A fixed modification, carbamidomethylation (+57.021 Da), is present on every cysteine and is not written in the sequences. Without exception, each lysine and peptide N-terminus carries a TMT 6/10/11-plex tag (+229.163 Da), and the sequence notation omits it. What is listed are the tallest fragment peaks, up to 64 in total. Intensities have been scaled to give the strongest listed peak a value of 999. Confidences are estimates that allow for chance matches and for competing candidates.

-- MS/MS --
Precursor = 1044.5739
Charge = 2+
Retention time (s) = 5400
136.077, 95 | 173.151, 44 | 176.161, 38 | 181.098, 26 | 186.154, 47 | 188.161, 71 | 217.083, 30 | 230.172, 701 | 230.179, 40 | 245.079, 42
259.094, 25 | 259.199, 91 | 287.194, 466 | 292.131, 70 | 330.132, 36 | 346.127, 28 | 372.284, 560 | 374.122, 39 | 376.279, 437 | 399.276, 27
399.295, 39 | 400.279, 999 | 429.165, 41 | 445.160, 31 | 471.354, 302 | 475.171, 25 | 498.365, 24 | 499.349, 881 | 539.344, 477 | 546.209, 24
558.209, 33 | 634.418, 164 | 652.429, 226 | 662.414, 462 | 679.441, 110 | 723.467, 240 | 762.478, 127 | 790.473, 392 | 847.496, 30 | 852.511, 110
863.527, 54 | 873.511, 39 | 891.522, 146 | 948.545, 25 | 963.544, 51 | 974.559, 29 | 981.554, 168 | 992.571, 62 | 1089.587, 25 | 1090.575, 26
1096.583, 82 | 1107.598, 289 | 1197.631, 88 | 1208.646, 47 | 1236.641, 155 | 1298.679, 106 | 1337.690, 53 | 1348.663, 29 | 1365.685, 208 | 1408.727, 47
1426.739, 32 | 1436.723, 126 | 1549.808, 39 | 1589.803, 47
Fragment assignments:
ion	m/z
y1 +K	376.279
y2 +Y	539.344
y3 +L	652.429
y4 +A	723.467
y5 +E	852.511
y6 +E	981.554
y7 +D	1096.583
y8 +T	1197.631
y9 +T	1298.679
y10 +Q	1426.739
y11 +Y	1589.803
b1 +G	287.194
b2 +L	400.279
b3 +V	499.349
b4 +Y	662.414
b5 +Q	790.473
b6 +T	891.522
b7 +T	992.571
b8 +D	1107.598
b9 +E	1236.641
b10 +E	1365.685
b11 +A	1436.723
b12 +L	1549.808
y3-H2O	634.418
y6-H2O	963.544
y10-H2O	1408.727
b6-H2O	873.511
b7-H2O	974.559
b8-H2O	1089.587
b8-NH3	1090.575
b10-NH3	1348.663
a1	259.199
a2	372.284
a3	471.354
a5	762.478
a6	863.527
a9	1208.646
a10	1337.690
int(TD)	217.083
int(DE)	245.079
int(EE)	259.094
int(YQ)	292.131
int(EEA)	330.132
int(TDE)	346.127
int(DEE)	374.122
int(DEEA)	445.160
int(TDEE)	475.171
Imm-Y	136.077
cleaved tag	230.172
Proposed peptides:
1. GLVYQTTDEEALYK (confidence 99%)
Modified residues: only the fixed ones
Molecular formula: C89[13C]8H152N18[15N]2O30
Calculated monoisotopic mass: 2087.1192 Da
Intensity explained: 94%
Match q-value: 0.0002
Source protein: Tyrosine--tRNA ligase (tyrS, B8G0N6)
Organism: Desulfitobacterium hafniense
Observed mass: 2087.133 Da

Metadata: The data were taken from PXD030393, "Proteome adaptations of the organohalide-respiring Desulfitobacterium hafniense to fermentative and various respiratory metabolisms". The sample analysed here came from Desulfitobacterium hafniense DCB-2. Sample conditions: strain: DCB-2; material: cells; extract: OFF-Gel peptide fraction; fraction: 01. Digestion protease: trypsin. Acquisition: HCD on Orbitrap Fusion Lumos.